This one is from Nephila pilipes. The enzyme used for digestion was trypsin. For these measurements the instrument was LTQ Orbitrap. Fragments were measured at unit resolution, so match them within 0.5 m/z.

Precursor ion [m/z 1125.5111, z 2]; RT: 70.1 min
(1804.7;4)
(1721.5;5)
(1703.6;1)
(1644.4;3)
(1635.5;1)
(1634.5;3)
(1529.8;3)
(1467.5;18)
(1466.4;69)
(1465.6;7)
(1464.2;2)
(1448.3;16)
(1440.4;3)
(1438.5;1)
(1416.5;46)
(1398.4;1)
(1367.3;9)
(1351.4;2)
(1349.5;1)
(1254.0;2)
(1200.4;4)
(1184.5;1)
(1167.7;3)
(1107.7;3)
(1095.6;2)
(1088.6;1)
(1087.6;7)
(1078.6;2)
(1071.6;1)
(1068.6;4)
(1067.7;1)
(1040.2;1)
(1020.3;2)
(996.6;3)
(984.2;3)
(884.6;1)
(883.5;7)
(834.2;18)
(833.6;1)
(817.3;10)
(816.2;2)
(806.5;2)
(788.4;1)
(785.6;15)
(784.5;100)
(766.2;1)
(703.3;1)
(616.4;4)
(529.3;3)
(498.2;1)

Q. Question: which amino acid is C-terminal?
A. R (arginine).

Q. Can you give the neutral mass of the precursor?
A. 2249.008 Da, the result of (m/z minus 1.00728) times 2.

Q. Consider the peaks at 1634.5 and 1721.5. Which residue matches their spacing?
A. Difference 87.0, in line with serine (S) (residue mass 87.0).

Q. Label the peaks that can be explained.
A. y4 529.3 | y5 616.4 | y7 784.5 | y8 883.5 | y9 996.6 | y12 1416.5 | y13 1529.8 | y15 1804.7 | y18^2 1068.6 | b7 834.2 | b11 1367.3 | b12 1466.4 | b14 1634.5 | b15 1721.5 | b7-NH3 817.3 | b12-H2O 1448.3 | y7 13C 785.6 | y8 13C 884.6 | b12 13C 1467.5 | b14 13C 1635.5

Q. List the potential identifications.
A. NPAYC[Carbamidomethyl]DIPC[Carbamidomethyl]YLVPASPC[Carbamidomethyl]PR
Probability: 99%
Runners-up: none